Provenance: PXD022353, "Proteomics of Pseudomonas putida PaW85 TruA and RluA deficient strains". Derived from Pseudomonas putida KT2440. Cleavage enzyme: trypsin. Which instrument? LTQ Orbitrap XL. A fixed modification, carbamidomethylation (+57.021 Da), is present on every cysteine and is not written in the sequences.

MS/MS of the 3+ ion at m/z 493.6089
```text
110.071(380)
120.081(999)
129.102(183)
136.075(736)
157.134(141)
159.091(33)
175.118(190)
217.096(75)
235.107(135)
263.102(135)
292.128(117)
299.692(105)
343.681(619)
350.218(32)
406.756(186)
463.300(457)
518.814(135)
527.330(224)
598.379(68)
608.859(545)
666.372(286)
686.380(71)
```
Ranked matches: {"FDYQILTPGLRR": 0.75, "FDYQLLTPGLRR": 0.25}
These differ only by I and L, which have the same mass.
Identified fragments, assuming the first: y1+ 175.118, y5+ 598.379, y5++ 299.692, y6++ 350.218, y7++ 406.756, y8++ 463.300, y9++ 527.330, y10++ 608.859, y11++ 666.372, b2+ 263.102, y9-NH3++ 518.814, a2+ 235.107, internal YQ 292.128, immonium F 120.081, immonium Y 136.075